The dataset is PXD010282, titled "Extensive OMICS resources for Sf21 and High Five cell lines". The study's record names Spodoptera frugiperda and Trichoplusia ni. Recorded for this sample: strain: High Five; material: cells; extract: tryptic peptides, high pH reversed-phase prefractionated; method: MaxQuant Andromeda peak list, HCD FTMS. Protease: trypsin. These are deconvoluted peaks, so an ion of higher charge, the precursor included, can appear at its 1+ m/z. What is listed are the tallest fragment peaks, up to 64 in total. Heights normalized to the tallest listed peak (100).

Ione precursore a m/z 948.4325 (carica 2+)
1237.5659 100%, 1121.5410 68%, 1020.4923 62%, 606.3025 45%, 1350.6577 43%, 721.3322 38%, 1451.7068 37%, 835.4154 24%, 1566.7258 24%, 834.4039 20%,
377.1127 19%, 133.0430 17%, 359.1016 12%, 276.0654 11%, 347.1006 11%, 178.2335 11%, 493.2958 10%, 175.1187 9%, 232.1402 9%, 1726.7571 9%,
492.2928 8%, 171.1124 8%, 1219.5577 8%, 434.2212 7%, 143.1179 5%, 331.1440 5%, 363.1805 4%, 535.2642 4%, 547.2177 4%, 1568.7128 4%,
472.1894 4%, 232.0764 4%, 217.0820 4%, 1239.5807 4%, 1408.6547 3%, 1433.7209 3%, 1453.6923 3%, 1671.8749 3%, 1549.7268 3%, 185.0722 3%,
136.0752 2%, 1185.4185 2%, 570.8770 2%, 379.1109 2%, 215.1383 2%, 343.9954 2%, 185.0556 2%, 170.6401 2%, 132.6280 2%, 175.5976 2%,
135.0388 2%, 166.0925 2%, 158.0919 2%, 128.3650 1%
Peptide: VAC[Carbamidomethyl]DTLDTWIDATAMGR - 99%
Modifications: carbamidomethylation on C3; Precursor mass error: -2.6 ppm; Matched intensity: 50%; Precursor neutral mass: 1894.850 Da; Order not shown by the fragments: V1-A2, D4-T5, L6-D7, W9-I10
Explained peaks:
1237.5659 100% (n/a), 1121.5410 68% (y10), 1020.4923 62% (y9), 606.3025 45% (y6), 1350.6577 43% (n/a), 721.3322 38% (y7), 1451.7068 37% (n/a), 835.4154 24% (n/a), 1566.7258 24% (n/a), 834.4039 20% (n/a),
377.1127 19% (internal C[Carbamidomethyl]DT), 133.0430 17% (imm. C(cam)), 359.1016 12% (internal C[Carbamidomethyl]DT-H2O), 276.0654 11% (internal C[Carbamidomethyl]D), 347.1006 11% (internal AC[Carbamidomethyl]D), 178.2335 11% (n/a), 493.2958 10% (n/a), 175.1187 9% (y1), 232.1402 9% (y2), 1726.7571 9% (n/a),
492.2928 8% (n/a), 171.1124 8% (b2), 1219.5577 8% (n/a), 434.2212 7% (y4), 143.1179 5% (a2), 331.1440 5% (b3), 363.1805 4% (y3), 535.2642 4% (y5), 547.2177 4% (b5), 1568.7128 4% (n/a),
472.1894 4% (n/a), 232.0764 4% (internal AC[Carbamidomethyl]), 217.0820 4% (internal DT), 1239.5807 4% (n/a), 1408.6547 3% (n/a), 1433.7209 3% (n/a), 1453.6923 3% (n/a), 1671.8749 3% (n/a), 1549.7268 3% (n/a), 185.0722 3% (n/a),
136.0752 2% (n/a), 1185.4185 2% (n/a), 570.8770 2% (n/a), 379.1109 2% (n/a), 215.1383 2% (internal TL), 343.9954 2% (n/a), 185.0556 2% (n/a), 170.6401 2% (n/a), 132.6280 2% (n/a), 175.5976 2% (n/a),
135.0388 2% (n/a), 166.0925 2% (n/a), 158.0919 2% (y1-NH3), 128.3650 1% (n/a)